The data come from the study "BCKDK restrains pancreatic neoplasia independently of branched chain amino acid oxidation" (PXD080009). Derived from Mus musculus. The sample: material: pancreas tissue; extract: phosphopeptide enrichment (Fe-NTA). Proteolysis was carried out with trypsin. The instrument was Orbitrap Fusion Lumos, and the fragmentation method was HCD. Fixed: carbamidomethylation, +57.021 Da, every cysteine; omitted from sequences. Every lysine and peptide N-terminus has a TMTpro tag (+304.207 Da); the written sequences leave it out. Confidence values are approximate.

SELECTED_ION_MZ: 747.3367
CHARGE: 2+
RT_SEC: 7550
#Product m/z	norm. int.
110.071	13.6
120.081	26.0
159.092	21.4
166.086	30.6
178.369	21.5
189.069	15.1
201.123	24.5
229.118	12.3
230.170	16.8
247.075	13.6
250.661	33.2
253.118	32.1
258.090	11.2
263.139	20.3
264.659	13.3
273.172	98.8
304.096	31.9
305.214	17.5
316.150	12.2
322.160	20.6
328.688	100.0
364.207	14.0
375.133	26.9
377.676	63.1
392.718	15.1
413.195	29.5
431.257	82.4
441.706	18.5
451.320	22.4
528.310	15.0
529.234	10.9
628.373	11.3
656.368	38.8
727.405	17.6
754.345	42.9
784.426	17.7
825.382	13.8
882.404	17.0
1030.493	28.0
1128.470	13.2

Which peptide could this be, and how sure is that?
GS(ph)PQAGMDLSF, 0.99

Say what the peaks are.
431.257 b2-H3PO4 | 754.345 b4 | 656.368 b4-H3PO4 | 253.118 y2 | 304.096 internal-GMD | 166.086 y1 | 1030.493 b8-H3PO4 | 375.133 internal-AGMD | 120.081 immonium F | 784.426 b6-H3PO4 | 727.405 b5-H3PO4 | 305.214 whole tag | 882.404 b6 | 528.310 b3-H3PO4 | 825.382 b5 | 1128.470 b8 | 316.150 internal-DLS | 529.234 b2

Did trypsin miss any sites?
No missed sites.

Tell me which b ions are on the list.
b2, b4, b5, b6 and b8.

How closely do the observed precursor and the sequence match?
The mass error is -0.4 ppm, as the calculated m/z is 747.3370.

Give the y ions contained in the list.
y1 and y2.